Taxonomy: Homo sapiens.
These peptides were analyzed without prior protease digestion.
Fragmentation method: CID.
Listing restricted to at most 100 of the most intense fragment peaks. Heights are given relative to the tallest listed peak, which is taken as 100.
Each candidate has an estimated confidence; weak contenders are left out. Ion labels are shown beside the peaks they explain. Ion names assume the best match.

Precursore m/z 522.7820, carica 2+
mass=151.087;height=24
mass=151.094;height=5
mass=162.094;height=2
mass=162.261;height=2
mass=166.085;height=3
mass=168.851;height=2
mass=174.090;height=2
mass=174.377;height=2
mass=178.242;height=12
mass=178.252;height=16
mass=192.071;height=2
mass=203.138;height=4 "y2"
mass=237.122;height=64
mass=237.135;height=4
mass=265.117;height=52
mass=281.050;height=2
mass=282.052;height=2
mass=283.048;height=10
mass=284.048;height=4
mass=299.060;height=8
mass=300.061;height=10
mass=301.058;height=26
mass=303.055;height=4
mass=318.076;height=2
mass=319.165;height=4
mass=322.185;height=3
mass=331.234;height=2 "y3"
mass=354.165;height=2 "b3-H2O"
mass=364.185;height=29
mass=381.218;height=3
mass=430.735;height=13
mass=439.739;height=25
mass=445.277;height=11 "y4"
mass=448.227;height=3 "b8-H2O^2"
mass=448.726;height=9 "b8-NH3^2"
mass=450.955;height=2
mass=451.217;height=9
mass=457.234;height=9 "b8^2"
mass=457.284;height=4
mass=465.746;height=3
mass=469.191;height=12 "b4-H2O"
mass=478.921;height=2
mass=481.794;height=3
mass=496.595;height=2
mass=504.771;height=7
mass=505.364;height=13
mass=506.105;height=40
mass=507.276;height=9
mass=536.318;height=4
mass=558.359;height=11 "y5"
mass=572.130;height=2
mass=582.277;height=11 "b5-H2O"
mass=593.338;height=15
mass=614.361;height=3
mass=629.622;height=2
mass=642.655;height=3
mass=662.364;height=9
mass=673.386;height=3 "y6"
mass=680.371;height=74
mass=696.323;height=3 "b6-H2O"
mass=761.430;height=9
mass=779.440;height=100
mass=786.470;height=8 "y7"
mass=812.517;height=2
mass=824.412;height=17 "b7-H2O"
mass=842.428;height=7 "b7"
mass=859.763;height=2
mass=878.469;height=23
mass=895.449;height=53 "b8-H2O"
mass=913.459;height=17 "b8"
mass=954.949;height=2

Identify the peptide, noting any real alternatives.
  EELDLNKAL | 0.99
Probably mixed in: TYVSGTLRF (2+, m/z 522.28): y1 166.085, b2 265.117, y2 322.185, b3 364.185, b4 451.217, y4 536.318, y5 593.338, y6 680.371, y7 779.440, b8 878.469